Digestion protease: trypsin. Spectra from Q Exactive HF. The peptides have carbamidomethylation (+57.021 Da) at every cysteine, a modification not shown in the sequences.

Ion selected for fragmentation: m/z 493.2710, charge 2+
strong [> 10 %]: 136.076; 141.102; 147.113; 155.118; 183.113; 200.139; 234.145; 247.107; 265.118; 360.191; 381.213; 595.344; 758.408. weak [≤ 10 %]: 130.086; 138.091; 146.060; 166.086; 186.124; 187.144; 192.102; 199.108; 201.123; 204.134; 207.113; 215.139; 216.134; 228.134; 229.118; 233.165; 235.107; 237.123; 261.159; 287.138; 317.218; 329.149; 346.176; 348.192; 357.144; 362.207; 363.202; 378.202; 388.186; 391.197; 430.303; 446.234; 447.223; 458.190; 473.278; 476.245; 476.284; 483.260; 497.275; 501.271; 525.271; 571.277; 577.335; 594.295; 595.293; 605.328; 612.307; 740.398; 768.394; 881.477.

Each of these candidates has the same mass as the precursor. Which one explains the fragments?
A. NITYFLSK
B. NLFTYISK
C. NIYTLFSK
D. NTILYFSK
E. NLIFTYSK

Candidate C. Matched b and y ion counts: 4 for A, 5 for B, 8 for C, 4 for D and 4 for E.

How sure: 0.98
Fragment assignments: {"a2+": 200.14, "y6+": 758.41, "y3+": 381.21, "IYT-H2O internal": 360.19, "y2+": 234.15, "y5+": 595.34, "YT-H2O internal": 247.11, "imm(Y)": 136.08, "y1+": 147.11, "YT internal": 265.12, "b2+": 228.13, "y1-NH3+": 130.09, "y2-H2O+": 216.13, "y6-H2O+": 740.40, "TL internal": 215.14, "YT-CO internal": 237.12, "IYT internal": 378.20, "TL-CO internal": 187.14, "a3+": 363.20, "FS internal": 235.11, "LF-CO internal": 233.17, "LF internal": 261.16, "TLF internal": 362.21, "LFS internal": 348.19, "y5-H2O+": 577.34, "YTLF internal": 525.27, "FS-CO internal": 207.11, "b3+": 391.20, "b5+": 605.33, "y4-H2O+": 476.28}